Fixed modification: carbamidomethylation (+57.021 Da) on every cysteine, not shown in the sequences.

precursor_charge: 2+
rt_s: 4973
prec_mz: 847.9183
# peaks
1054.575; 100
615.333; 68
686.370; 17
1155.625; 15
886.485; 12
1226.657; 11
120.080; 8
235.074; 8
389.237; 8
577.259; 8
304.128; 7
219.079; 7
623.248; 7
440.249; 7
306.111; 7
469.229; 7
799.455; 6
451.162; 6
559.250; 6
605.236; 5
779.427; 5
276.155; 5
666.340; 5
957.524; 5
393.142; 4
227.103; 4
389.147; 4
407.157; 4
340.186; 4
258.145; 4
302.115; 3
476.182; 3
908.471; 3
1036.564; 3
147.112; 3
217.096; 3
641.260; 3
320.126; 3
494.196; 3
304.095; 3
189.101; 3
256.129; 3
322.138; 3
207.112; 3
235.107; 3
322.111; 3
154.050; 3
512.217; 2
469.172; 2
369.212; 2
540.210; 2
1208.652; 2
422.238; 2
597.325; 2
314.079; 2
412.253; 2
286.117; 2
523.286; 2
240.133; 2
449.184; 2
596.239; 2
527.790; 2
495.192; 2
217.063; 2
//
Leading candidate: FSSM[Oxidation]ATPASLAPEIEK
ID confidence: very strong
Mods: oxidation on M4 | Chemical formula: C74H119N17O26S | Error: -0.7 ppm | Intensity explained: 86% | Bonds covered: 13 of 15 | Source protein: Glutathione peroxidase-like peroxiredoxin GPX5 (GPX5, O22448) | Order not shown by the fragments: F1-S2, P12-E13
Peak assignments:
147.112  y1
276.155  y2
389.237  y3
615.333  y5
686.370  y6
799.455  y7
886.485  y8
957.524  y9
1054.575  y10
527.790  y10++
1155.625  y11
1226.657  y12
235.107  b2
322.138  b3
469.172  b4
540.210  b5
641.260  b6
258.145  y2-H2O
597.325  y5-H2O
1036.564  y10-H2O
1208.652  y12-H2O
217.096  b2-H2O
304.128  b3-H2O
451.162  b4-H2O
577.259  b6-CH4SO
623.248  b6-H2O
207.112  a2
512.217  a5
217.063  SM[Oxidation]-H2O internal
219.079  M[Oxidation]A internal
227.103  PE internal
235.074  SM[Oxidation] internal
256.129  PAS internal
302.115  M[Oxidation]AT-H2O internal
306.111  SM[Oxidation]A internal
320.126  M[Oxidation]AT internal
340.186  PEI internal
369.212  PASL internal
393.142  SSM[Oxidation]A internal
407.157  SM[Oxidation]AT internal
440.249  PASLA internal
469.229  PEIE internal
120.080  F immonium

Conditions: Species: Chlamydomonas reinhardtii. The sample: material: soluble secretome of mating gametes; extract: SDS-PAGE gel slice, tryptic digest. Proteins were cut into peptides with trypsin. Acquisition instrument: Orbitrap Fusion.